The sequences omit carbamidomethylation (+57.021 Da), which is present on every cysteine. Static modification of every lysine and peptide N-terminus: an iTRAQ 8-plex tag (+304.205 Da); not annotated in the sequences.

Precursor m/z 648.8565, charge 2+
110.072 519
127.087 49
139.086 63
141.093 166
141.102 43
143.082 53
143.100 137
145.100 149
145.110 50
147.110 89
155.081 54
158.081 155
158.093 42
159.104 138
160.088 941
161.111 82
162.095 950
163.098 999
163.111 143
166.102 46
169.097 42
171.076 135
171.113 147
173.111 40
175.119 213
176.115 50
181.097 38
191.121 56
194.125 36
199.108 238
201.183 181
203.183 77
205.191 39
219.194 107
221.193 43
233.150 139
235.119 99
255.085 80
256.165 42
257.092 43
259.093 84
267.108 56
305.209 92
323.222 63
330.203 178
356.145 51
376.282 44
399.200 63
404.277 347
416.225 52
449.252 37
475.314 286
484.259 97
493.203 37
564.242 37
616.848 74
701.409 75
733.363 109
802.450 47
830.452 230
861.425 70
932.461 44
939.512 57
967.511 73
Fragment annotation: [(110.072, "H immonium"), (233.150, "y2"), (305.209, "cleaved tag"), (330.203, "y3"), (356.145, "internal PEE"), (376.282, "a1"), (404.277, "b1"), (449.252, "y4-18"), (475.314, "b2"), (484.259, "b6^2"), (493.203, "internal PEEH"), (701.409, "b4"), (830.452, "b5"), (939.512, "a6"), (967.511, "b6")]
Match: VAPEEHPTL - firm, 99%
Molecular formula: C51[13C]7H93N14[15N]O18
Calculated mass: 1295.7028 Da
Share of listed intensity explained: 25%
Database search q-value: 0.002
Specificity: one end was not made by the enzyme
Order not fixed by the main ion series: P3-E4, T8-L9

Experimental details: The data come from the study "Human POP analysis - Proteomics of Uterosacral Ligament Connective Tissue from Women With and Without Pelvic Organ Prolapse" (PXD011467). Sampled organism(s): Homo sapiens. Recorded for this sample: material: uterosacral ligament connective tissue. Protein cleavage by trypsin. MS/MS acquired on Q Exactive.